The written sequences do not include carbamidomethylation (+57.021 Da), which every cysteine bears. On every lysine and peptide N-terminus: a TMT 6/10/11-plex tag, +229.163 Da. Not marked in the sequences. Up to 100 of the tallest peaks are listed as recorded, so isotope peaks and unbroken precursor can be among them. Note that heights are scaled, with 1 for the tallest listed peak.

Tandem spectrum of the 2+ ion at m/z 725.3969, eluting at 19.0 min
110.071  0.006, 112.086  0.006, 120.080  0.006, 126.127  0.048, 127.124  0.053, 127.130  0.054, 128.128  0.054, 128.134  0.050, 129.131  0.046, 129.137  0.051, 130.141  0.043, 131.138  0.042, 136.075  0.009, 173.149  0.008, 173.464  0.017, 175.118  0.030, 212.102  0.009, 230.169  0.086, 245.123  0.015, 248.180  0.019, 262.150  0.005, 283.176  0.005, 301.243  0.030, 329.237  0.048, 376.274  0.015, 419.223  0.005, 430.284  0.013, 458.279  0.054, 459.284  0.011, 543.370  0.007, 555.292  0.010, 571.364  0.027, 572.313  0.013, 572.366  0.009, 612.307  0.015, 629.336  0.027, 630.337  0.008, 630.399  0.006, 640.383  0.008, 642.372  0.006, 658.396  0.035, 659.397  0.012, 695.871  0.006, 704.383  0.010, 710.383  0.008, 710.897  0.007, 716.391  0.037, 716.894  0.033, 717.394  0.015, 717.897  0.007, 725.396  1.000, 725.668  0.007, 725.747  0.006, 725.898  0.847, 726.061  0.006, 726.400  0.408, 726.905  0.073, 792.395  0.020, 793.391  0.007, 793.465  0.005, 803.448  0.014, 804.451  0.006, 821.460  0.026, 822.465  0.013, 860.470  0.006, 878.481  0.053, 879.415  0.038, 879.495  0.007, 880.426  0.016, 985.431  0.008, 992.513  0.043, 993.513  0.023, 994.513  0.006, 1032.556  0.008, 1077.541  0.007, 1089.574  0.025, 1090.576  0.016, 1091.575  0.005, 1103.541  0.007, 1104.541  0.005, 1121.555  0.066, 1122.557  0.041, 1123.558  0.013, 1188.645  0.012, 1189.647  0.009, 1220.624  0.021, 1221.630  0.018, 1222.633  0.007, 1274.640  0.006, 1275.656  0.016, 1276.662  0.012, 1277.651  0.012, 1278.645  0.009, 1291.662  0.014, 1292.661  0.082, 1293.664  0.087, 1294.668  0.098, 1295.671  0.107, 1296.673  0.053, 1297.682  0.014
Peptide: VELSYGPGGVSR
Probability correct: 0.99
Close rivals: n/a
Modifications: only the fixed ones
Elemental formula: C61[13C]4H105N16[15N]O20
Precursor mass error: -2.3 ppm
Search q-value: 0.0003
Organism: Chaetomium thermophilum
Measured neutral mass: 1448.779 Da
Order not fixed by the main ion series: P7-G8
Marked peaks: 725.40 = parent^2; 725.90 = parent^2 13C; 726.40 = parent^2 13C2; 230.17 = whole tag; 726.91 = parent^2 13C3; 1121.56 = y11; 458.28 = b2; 128.13 = tag reporter; 127.13 = tag reporter; 127.12 = tag reporter; 878.48 = b6; 129.14 = tag reporter; 128.13 = tag reporter; 126.13 = tag reporter; 329.24 = b1; 129.13 = tag reporter; 130.14 = tag reporter; 992.51 = y10; 131.14 = tag reporter; 1122.56 = y11 13C; 716.39 = parent-18^2; 658.40 = b4; 716.89 = parent-18^2 13C; 175.12 = y1; 301.24 = a1; 571.36 = b3; 629.34 = y7; 821.46 = b5; 1089.57 = b9; 993.51 = y10 13C; 792.40 = y8; 1090.58 = b9 13C; 245.12 = y2-17; 717.39 = parent-18^2 13C2; 612.31 = y7-17; 803.45 = b5-18; 430.28 = a2; 572.31 = y6; 1123.56 = y11 13C2; 822.47 = b5 13C; 659.40 = b4 13C; 1188.65 = b10; 459.28 = b2 13C; 555.29 = y6-17; 212.10 = internal GPG; 1189.65 = b10 13C; 136.08 = imm. Y; 572.37 = b3 13C; 640.38 = b4-18; 1032.56 = b8; 630.34 = y7 13C; 543.37 = a3; 793.39 = y8 13C; 1103.54 = y11-18; 717.90 = parent-18^2 13C3; 804.45 = b5-18 13C; 860.47 = b6-18; 994.51 = y10 13C2; 112.09 = imm. R-17; 630.40 = a4; 1104.54 = y11-18 13C; 1091.58 = b9 13C2; 262.15 = y2; 793.47 = a5

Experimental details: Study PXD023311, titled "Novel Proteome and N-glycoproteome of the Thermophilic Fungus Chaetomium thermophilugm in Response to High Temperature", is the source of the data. The sample is from Thermochaetoides thermophila. Sample conditions: strain: CGMCC 3.17990; material: mycelium; medium: CCM medium; time: 3 days growth; temperature: 30, 50 and 55 °C mixed in one TMT set; fraction: 7. Protein digestion was performed with trypsin. The mass spectrometer used was Q Exactive Plus, with HCD as the fragmentation method.